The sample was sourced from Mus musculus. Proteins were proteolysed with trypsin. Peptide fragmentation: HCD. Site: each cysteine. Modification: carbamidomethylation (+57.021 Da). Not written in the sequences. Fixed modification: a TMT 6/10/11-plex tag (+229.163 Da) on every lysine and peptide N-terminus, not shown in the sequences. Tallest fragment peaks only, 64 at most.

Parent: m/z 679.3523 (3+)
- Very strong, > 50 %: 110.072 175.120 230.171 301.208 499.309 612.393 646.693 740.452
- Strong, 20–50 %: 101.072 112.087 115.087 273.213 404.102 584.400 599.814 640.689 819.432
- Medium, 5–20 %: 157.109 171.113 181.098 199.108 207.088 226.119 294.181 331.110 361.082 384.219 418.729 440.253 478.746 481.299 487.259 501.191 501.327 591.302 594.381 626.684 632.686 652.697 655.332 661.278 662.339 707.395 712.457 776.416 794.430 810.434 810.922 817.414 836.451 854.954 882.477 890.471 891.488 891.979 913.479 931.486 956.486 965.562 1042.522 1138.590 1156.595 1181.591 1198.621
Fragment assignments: imm(Q) at 101.072, imm(H) at 110.072, imm(R-NH3) at 112.087, y1-H2O at 157.109, int(AV) at 171.113, y1 at 175.120, int(PT-H2O) at 181.098, int(PT) at 199.108, int(QP) at 226.119, tag ion at 230.171, a1 at 273.213, b1 at 301.208, y6^2 at 384.219, y7-H3PO4^2 at 418.729, int(PTIQ) at 440.253, b3-H2O at 481.299, y8-H3PO4^2 at 487.259, b3 at 499.309, y4 at 501.327, a4 at 584.400, b4-H2O at 594.381, y10-H3PO4^2 at 599.814, b4 at 612.393, prec-H3PO4^3 at 646.693, a5 at 712.457, b5 at 740.452, y14-H3PO4^2 at 819.432, y7-H3PO4 at 836.451, b14-H3PO4^2 at 882.477, b7 at 965.562, y10-H3PO4 at 1198.621
Likeliest peptide: APTIQPQHS[Phospho]HEAVRR 99%
Elemental formula: C81[13C]4H140N28[15N]O27P
Theoretical neutral mass: 2035.0316 Da
Matched intensity: 75%
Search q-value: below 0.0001
Protein: Protein FAM131B (Fam131b, Q3TY60)
Residues: 94-108
Protein's organism: Mus musculus
Stretches of unproven order: P2-T3, P6-Q7, H8-S9, H10-E11, A12-R14